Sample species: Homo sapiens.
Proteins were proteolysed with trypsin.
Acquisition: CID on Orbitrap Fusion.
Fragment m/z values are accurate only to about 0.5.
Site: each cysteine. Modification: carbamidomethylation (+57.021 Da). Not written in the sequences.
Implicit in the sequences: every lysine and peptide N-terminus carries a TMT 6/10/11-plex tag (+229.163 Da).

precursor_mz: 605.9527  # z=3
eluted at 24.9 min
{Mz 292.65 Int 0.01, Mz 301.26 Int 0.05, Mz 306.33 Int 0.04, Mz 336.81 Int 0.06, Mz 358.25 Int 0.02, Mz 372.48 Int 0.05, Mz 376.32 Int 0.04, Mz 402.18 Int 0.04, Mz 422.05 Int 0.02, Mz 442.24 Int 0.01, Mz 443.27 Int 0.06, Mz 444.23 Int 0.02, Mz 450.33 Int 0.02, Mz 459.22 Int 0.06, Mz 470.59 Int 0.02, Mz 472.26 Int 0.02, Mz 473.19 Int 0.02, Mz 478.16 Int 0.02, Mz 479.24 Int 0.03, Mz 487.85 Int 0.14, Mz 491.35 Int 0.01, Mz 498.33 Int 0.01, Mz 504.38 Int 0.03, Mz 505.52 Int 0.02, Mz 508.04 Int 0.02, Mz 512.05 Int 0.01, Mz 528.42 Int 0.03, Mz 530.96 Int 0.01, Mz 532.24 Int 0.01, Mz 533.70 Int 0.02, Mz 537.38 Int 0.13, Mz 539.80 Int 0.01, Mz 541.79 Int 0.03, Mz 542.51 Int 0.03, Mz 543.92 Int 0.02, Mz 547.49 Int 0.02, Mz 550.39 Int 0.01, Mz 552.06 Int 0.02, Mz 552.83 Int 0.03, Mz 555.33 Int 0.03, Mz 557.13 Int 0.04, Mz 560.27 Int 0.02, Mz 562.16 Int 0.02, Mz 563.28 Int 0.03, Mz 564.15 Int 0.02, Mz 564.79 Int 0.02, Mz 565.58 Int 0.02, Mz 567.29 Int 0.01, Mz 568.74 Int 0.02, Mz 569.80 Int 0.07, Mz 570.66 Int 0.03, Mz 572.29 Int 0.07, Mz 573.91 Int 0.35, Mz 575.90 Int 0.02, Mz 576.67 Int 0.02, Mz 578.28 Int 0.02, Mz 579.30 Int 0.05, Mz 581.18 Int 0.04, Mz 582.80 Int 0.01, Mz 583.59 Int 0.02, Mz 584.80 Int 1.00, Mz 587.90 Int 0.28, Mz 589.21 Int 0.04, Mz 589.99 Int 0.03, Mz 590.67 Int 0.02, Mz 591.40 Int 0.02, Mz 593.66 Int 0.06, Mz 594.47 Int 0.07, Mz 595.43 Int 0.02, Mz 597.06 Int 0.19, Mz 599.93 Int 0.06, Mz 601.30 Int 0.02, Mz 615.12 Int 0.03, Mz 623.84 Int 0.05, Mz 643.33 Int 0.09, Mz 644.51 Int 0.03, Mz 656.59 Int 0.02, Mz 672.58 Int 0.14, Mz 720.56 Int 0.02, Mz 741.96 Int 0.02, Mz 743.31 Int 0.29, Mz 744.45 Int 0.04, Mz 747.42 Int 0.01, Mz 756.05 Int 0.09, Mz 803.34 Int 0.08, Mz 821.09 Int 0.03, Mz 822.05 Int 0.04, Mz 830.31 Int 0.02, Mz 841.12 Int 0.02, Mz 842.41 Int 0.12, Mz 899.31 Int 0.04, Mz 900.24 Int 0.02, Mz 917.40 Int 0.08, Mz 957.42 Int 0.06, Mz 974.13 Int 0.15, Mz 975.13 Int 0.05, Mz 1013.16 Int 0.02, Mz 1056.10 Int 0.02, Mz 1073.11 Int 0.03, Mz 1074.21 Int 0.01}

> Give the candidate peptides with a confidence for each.
QNEAAVGNCAEHMR 0.99

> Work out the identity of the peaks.
443.27 y3, 572.29 y4, 643.33 y5, 803.34 y6, 917.40 y7, 459.22 y7++, 487.85 y8++, 537.38 y9++, 472.26 b2, 601.30 b3, 743.31 b5, 842.41 b6, 756.05 b12++, 444.23 y3 13C, 644.51 y5 13C, 744.45 b5 13C

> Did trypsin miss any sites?
No site was missed.

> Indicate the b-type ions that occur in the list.
b2, b3, b5, b6 and b12.

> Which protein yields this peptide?
Coiled-coil-helix-coiled-coil-helix domain-containing protein 5 (CHCHD5, Q9BSY4), residues 71 to 84.

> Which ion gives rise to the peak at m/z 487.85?
m/z 487.85, ion y8++, the last 8 residues (GNCAEHMR), charge 2+.